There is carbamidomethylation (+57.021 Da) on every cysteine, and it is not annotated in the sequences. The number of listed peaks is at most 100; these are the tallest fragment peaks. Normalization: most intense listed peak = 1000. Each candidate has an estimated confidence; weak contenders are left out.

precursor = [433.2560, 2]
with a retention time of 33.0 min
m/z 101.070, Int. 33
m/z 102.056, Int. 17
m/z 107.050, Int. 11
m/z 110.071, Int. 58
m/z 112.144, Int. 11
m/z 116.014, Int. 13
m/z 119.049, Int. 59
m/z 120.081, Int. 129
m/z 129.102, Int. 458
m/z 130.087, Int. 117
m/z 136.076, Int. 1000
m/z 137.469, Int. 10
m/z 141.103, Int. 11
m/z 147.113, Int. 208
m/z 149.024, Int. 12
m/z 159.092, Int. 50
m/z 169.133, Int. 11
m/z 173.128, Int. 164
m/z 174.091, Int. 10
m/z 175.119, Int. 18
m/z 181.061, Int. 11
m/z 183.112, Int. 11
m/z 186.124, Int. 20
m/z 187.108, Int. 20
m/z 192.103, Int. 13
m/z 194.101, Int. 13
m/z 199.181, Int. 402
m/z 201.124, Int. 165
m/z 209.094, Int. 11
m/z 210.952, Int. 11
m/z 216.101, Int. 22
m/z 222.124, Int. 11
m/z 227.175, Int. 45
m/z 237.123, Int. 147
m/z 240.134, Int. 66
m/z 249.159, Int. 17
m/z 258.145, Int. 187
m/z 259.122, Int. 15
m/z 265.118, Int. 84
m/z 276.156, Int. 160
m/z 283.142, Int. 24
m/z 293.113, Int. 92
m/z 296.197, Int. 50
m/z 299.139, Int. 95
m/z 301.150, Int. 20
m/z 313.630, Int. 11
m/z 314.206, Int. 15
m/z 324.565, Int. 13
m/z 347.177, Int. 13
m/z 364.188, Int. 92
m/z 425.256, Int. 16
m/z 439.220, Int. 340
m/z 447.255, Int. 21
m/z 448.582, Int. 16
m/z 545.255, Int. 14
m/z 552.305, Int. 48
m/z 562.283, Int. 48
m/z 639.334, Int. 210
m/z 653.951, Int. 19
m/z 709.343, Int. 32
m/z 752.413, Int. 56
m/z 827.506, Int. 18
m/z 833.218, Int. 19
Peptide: ILSIYEK [firm]
Modified residues: none
Calculated mass: 864.4957 Da
Bond coverage: 6 of 6
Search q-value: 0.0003
Ions assigned: 147.11 is y1 +K | 276.16 is y2 +E | 439.22 is y3 +Y | 552.31 is y4 +I | 639.33 is y5 +S | 752.41 is y6 +L | 227.18 is b2 +IL | 314.21 is b3 +S | 129.10 is y1-H2O | 130.09 is y1-NH3 | 258.15 is y2-H2O | 296.20 is b3-H2O | 199.18 is a2 | 173.13 is int(LS-CO) | 183.11 is int(LS-H2O) | 201.12 is int(LS) | 265.12 is int(YE-CO) | 293.11 is int(YE) | 364.19 is int(SIY) | 102.06 is imm. E | 136.08 is imm. Y

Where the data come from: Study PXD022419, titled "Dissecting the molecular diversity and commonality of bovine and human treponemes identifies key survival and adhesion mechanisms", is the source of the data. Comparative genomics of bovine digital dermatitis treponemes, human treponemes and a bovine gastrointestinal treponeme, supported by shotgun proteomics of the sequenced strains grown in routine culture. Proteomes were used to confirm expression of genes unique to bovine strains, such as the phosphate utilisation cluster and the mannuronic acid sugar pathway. Conditions of this sample: organism: Treponema pedis; material: cell pellet. enzyme=trypsin. Acquisition was done on Q Exactive.